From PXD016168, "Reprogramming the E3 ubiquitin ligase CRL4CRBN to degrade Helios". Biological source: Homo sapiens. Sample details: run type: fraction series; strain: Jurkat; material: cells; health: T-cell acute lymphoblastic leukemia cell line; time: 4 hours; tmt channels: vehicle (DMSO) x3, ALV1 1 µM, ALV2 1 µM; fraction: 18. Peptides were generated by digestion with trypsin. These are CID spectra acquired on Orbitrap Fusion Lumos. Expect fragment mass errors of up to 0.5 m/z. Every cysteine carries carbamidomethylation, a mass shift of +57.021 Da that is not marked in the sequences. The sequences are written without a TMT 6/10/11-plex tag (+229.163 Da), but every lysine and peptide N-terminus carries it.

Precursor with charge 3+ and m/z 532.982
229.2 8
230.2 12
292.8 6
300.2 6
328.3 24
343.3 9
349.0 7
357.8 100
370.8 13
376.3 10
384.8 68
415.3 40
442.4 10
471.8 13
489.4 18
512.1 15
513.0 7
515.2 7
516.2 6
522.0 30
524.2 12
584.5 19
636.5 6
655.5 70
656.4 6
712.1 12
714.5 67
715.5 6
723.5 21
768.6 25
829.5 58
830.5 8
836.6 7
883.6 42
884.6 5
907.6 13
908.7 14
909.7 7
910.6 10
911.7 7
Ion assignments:
mz,ion
357.8,y6^2+
655.5,b4 or b10^2+
384.8,b5^2+
714.5,y6
829.5,y7
883.6,b6
415.3,y7^2+
768.6,b5
328.3,b4^2+
584.5,b3
489.4,y4
471.8,y8^2+
712.1,b11^2+
442.4,b6^2+
343.3,b1
830.5,y7 iso1
349.0,y6-H2O^2+
715.5,y6 iso1
292.8,b3^2+
884.6,b6 iso1
Proposed peptide: LLQAIDPQSNIR
Posterior probability: 0.99
Mods: only the fixed ones
Elemental formula: C67[13C]4H122N19[15N]O21
Monoisotopic mass: 1595.9198 Da
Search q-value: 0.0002
Protein: Mediator of RNA polymerase II transcription subunit 26 (MED26, O95402)
Protein positions: 15-26
Observed mass: 1595.924 Da